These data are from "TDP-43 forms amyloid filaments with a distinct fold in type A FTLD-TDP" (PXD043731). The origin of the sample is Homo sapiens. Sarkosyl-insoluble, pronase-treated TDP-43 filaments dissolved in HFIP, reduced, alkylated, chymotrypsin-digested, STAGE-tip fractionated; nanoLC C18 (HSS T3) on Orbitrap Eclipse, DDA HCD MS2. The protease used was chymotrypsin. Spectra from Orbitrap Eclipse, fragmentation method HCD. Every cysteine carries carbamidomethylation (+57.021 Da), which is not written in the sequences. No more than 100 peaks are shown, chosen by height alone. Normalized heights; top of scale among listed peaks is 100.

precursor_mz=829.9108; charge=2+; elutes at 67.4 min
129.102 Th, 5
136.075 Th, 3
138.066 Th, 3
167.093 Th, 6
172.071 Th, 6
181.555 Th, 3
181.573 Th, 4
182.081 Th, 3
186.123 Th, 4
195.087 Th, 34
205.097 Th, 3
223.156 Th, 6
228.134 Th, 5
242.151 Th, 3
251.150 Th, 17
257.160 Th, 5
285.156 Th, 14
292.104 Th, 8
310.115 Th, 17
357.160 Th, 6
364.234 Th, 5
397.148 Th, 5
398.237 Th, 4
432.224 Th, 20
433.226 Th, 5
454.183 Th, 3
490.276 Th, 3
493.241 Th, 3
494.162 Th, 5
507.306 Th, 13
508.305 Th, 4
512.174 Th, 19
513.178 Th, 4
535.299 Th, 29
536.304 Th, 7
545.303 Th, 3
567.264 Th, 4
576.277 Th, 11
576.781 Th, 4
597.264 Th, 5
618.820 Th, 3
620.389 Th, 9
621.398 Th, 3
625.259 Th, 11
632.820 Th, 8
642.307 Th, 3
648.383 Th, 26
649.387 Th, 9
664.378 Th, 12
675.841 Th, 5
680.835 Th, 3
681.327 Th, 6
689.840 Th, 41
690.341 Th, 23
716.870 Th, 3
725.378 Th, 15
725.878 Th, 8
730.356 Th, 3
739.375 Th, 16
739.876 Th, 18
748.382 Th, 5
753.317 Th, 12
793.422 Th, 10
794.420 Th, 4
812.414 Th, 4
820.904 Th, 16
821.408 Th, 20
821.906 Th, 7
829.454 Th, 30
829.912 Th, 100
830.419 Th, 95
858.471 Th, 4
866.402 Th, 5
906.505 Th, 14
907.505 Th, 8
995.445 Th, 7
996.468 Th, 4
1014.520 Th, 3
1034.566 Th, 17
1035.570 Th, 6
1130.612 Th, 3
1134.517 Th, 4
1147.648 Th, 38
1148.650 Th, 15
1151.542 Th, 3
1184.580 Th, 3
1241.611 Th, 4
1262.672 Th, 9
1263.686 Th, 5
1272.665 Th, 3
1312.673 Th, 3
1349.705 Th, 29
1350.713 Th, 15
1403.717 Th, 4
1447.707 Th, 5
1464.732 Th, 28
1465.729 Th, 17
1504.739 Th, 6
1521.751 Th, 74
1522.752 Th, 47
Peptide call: HGDSDLQLERINVY [99%]
Modified residues: none
Precursor error: +0.6 ppm
Share of listed intensity explained: 73%
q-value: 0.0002
Fragment annotation: 136.075 = immonium Y, 167.093 = a2+, 182.081 = y1+, 195.087 = b2+, 228.134 = int(IN), 242.151 = int(LQ), 292.104 = b3-H2O+, 310.115 = b3+, 397.148 = b4+, 494.162 = b5-H2O+, 512.174 = b5+, 513.178 = b5+ iso1, 576.277 = b10++, 576.781 = b10++ iso1, 597.264 = a6+, 625.259 = b6+, 632.820 = b11++, 664.378 = y5+, 680.835 = b12-H2O++, 681.327 = b12-NH3++, 689.840 = b12++, 690.341 = b12++ iso1, 739.375 = b13++, 739.876 = b13++ iso1, 753.317 = b7+, 793.422 = y6+, 794.420 = y6+ iso1, 820.904 = parent-H2O++, 821.408 = parent-H2O++ iso1, 821.906 = parent-H2O++ iso2, 829.912 = parent++, 830.419 = parent++ iso1, 866.402 = b8+, 906.505 = y7+, 907.505 = y7+ iso1, 995.445 = b9+, 1034.566 = y8+, 1035.570 = y8+ iso1, 1130.612 = y9-NH3+, 1134.517 = b10-NH3+, 1147.648 = y9+, 1148.650 = y9+ iso1, 1151.542 = b10+, 1262.672 = y10+, 1263.686 = y10+ iso1, 1349.705 = y11+, 1350.713 = y11+ iso1, 1447.707 = y12-NH3+, 1464.732 = y12+, 1465.729 = y12+ iso1, 1504.739 = y13-NH3+, 1521.751 = y13+, 1522.752 = y13+ iso1